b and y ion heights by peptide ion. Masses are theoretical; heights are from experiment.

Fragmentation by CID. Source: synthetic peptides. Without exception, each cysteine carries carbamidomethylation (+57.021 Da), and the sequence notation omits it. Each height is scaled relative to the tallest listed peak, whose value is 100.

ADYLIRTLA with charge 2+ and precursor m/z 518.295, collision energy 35
187.071 [3] (b2)
203.139 [1] (y2)
304.187 [3] (y3)
350.135 [8] (b3)
417.229 [9] (b7++)
425.263 [11] (y7++)
460.288 [100] (y4)
463.219 [13] (b4)
473.771 [84] (b8++)
482.777 [2] (y8++)
573.372 [29] (y5)
576.303 [13] (b5)
686.456 [10] (y6)
732.404 [11] (b6)
833.452 [13] (b7)
849.519 [5] (y7)
946.536 [3] (b8)

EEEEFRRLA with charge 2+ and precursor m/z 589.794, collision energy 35
203.139 [5] (y2)
259.092 [7] (b2)
331.708 [62] (y5++)
359.240 [27] (y3)
388.135 [1] (b3)
396.230 [43] (y6++)
460.751 [87] (y7++)
488.728 [28] (b7++)
515.341 [5] (y4)
517.178 [11] (b4)
525.272 [95] (y8++)
545.270 [100] (b8++)
662.410 [2] (y5)
664.246 [10] (b5)
820.347 [6] (b6)
920.495 [3] (y7)
976.448 [4] (b7)
1089.532 [1] (b8)

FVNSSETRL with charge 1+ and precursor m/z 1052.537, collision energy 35
361.187 [3] (b3)
389.251 [66] (y3)
448.219 [9] (b4)
518.293 [7] (y4)
535.251 [3] (b5)
605.325 [14] (y5)
664.294 [5] (b6)
692.357 [16] (y6)
765.341 [9] (b7)
806.400 [10] (y7)
905.469 [9] (y8)
921.442 [100] (b8)

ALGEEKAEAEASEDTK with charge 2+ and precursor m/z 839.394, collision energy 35
248.160 [20] (y2)
363.187 [18] (y3)
371.193 [7] (b4)
414.709 [4] (b8++)
425.693 [5] (y8++)
490.214 [2] (y9++)
492.230 [11] (y4)
500.235 [16] (b5)
525.733 [5] (y10++)
550.267 [4] (b11++)
579.262 [27] (y5)
589.780 [12] (y11++)
593.783 [11] (b12++)
628.330 [14] (b6)
650.299 [50] (y6)
654.302 [23] (y12++)
658.304 [7] (b13++)
699.367 [30] (b7)
715.818 [5] (b14++)
718.823 [12] (y13++)
747.334 [71] (y14++)
766.342 [18] (b15++)
779.342 [34] (y7)
803.876 [50] (y15++)
828.410 [32] (b8)
850.379 [36] (y8)
899.447 [23] (b9)
979.421 [55] (y9)
1028.490 [30] (b10)
1050.459 [100] (y10)
1099.527 [16] (b11)
1178.554 [46] (y11)
1186.559 [9] (b12)
1307.596 [23] (y12)
1315.601 [12] (b13)
1430.628 [82] (b14)
1436.639 [2] (y13)
1493.660 [5] (y14)
1531.676 [7] (b15)

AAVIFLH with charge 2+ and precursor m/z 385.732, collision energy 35
143.081 [25] (b2)
156.077 [13] (y1)
242.150 [37] (b3)
269.161 [5] (y2)
314.694 [79] (y5++)
350.213 [5] (y6++)
355.234 [26] (b4)
416.229 [45] (y3)
502.302 [4] (b5)
529.313 [90] (y4)
615.386 [6] (b6)
628.382 [100] (y5)
699.419 [2] (y6)

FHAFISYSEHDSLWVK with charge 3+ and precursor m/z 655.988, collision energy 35
285.135 [21] (b2)
356.172 [6] (b3)
432.261 [2] (y3)
442.735 [5] (y7++)
503.240 [2] (b4)
550.772 [2] (y9++)
610.280 [3] (b10++)
616.324 [2] (b5)
632.377 [6] (y5)
667.794 [1] (b11++)
675.820 [8] (y11++)
711.310 [1] (b12++)
732.362 [9] (y12++)
747.404 [5] (y6)
767.852 [3] (b13++)
805.896 [23] (y13++)
841.415 [100] (y14++)
860.891 [7] (b14++)
884.462 [4] (y7)
910.426 [6] (b15++)
1013.505 [1] (y8)
1082.494 [1] (b9)
1100.537 [2] (y9)
1350.632 [1] (y11)

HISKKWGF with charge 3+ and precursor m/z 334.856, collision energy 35
166.086 [60] (y1)
223.108 [69] (y2)
233.642 [9] (b4++)
251.150 [77] (b2)
297.690 [23] (b5++)
338.182 [6] (b3)
376.708 [34] (y6++)
390.729 [54] (b6++)
409.187 [11] (y3)
419.240 [89] (b7++)
433.250 [100] (y7++)
466.277 [11] (b4)
537.282 [34] (y4)
594.372 [11] (b5)
665.377 [3] (y5)

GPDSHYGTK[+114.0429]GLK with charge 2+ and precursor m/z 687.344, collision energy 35
260.197 [2] (y2)
270.108 [5] (b3)
317.218 [20] (y3)
329.135 [2] (b6++)
357.140 [6] (b4)
494.199 [35] (b5)
509.277 [23] (y8++)
529.239 [4] (b9++)
552.793 [88] (y9++)
557.749 [5] (b10++)
559.356 [12] (y4)
610.307 [22] (y10++)
614.291 [29] (b11++)
657.263 [49] (b6)
658.833 [26] (y11++)
660.404 [18] (y5)
714.284 [6] (b7)
717.425 [92] (y6)
815.332 [8] (b8)
880.489 [100] (y7)
1017.548 [22] (y8)
1057.470 [14] (b9)
1104.580 [11] (y9)
1114.491 [6] (b10)
1219.607 [6] (y10)
1227.575 [20] (b11)

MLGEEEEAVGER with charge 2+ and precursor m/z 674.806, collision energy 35
245.132 [12] (b2)
302.153 [5] (b3)
304.162 [4] (y2)
361.183 [55] (y3)
431.196 [12] (b4)
460.251 [23] (y4)
524.233 [1] (y9++)
531.289 [24] (y5)
552.744 [6] (y10++)
560.238 [10] (b5)
609.286 [17] (y11++)
660.331 [23] (y6)
689.281 [5] (b6)
789.374 [36] (y7)
818.324 [9] (b7)
889.361 [15] (b8)
918.416 [48] (y8)
988.429 [38] (b9)
1045.451 [4] (b10)
1047.459 [9] (y9)
1104.480 [100] (y10)
1174.493 [6] (b11)
1217.564 [5] (y11)

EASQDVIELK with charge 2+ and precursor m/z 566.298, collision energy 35
201.087 [3] (b2)
260.197 [31] (y2)
389.239 [77] (y3)
416.178 [2] (b4)
422.742 [9] (y7++)
466.258 [37] (y8++)
501.777 [2] (y9++)
502.324 [100] (y4)
531.205 [5] (b5)
601.392 [25] (y5)
630.273 [3] (b6)
716.419 [54] (y6)
743.357 [7] (b7)
844.477 [7] (y7)
872.400 [6] (b8)
931.509 [23] (y8)
985.484 [6] (b9)

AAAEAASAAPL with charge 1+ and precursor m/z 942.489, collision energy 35
414.198 [1] (b5)
485.235 [2] (b6)
572.267 [4] (b7)
643.305 [25] (b8)
714.342 [100] (b9)
811.394 [1] (b10)